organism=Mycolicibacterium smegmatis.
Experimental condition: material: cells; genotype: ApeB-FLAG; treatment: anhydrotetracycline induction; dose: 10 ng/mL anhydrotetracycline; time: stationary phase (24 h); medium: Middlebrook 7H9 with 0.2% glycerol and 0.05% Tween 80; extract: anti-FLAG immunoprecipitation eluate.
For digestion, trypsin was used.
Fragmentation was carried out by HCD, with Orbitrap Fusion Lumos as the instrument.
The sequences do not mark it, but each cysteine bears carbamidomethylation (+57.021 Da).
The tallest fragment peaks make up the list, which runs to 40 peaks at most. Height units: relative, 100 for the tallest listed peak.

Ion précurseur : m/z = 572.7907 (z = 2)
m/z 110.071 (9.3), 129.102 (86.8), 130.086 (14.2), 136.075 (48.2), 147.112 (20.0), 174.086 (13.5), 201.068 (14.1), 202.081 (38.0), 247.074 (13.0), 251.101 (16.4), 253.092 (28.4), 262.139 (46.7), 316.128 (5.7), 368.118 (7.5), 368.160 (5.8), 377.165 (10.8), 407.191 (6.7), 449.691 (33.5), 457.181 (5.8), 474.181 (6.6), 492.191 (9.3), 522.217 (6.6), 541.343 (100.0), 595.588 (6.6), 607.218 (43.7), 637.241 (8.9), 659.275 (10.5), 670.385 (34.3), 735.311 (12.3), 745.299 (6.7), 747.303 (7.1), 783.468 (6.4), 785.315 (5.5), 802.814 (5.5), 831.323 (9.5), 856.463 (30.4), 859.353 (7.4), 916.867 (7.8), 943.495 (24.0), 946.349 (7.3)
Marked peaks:
m/z 174.086: a(2)
m/z 202.081: b(2)
m/z 457.181: b(4)-H2O
m/z 541.343: y(5)
m/z 670.385: y(6)
m/z 856.463: y(7)
m/z 943.495: y(8)
Best match: NSSWEPIVGR - fairly confident
Modified residues: none
Monoisotopic mass: 1143.5673 Da
Share of listed intensity explained: 31%
Bond coverage: 4 of 9
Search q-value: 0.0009
Protein: Hydrolase, alpha/beta fold family protein (MSMEG_3287, A0QXG0)
Location: 34-43
Observed mass: 1143.567 Da
Order not fixed by the main ion series: N1-S2, P6-R10